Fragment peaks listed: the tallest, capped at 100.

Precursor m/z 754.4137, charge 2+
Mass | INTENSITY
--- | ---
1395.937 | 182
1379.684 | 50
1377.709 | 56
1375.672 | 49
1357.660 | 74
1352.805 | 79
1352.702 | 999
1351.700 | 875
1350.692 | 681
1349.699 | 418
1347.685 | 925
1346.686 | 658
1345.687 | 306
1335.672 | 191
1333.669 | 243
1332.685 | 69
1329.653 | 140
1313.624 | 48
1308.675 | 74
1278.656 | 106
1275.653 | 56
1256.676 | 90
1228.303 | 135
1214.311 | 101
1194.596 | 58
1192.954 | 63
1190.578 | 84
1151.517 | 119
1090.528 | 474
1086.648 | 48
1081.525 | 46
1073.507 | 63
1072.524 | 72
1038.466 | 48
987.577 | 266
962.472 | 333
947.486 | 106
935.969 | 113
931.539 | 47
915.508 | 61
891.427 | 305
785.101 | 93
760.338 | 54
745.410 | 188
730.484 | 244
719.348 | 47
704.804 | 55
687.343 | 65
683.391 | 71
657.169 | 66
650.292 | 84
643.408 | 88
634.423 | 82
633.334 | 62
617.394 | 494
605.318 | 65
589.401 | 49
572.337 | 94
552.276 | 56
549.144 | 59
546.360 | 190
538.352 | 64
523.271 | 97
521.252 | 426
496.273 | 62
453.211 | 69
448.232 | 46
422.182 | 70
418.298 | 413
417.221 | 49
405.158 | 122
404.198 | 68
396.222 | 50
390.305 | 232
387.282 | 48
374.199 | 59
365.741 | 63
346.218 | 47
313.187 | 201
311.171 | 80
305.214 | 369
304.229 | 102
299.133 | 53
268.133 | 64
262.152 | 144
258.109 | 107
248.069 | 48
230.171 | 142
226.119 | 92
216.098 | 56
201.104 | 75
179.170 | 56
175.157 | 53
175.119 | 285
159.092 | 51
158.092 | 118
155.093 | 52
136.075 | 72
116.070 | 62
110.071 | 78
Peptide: [TMTpro]-LQALQEVC[Carbamidomethyl]SR (99%)
Elemental formula: C57[13C]7H111N17[15N]2O20S; Calculated monoisotopic mass: 1506.8149 Da; Share of listed intensity explained: 34%; Bond coverage: 9 of 9; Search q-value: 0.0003; Precursor neutral mass: 1506.813 Da
Matched peaks:
y(1)-NH3 158.09
y(1) 175.12
y(2) 262.15
intact tag 305.21
QAL internal 313.19
a(1) 390.31
y(3)-NH3 405.16
b(1) 418.30
y(3) 422.18
y(4) 521.25
b(2) 546.36
a(3) 589.40
b(3) 617.39
y(5) 650.29
b(4) 730.48
parent-H2O++ 745.41
y(6)-H2O 760.34
y(7) 891.43
y(8) 962.47
b(6) 987.58
y(9)-H2O 1072.52
y(9)-NH3 1073.51
b(7) 1086.65
y(9) 1090.53

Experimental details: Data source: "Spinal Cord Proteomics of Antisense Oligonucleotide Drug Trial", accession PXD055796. The sample was obtained from Homo sapiens. Experimental condition: run type: fraction series; material: spinal cord tissue; extract: high-pH reversed-phase peptide fraction; fraction: 87. Enzymatic digestion was performed using trypsin. Instrument: Orbitrap Astral; fragmentation: HCD.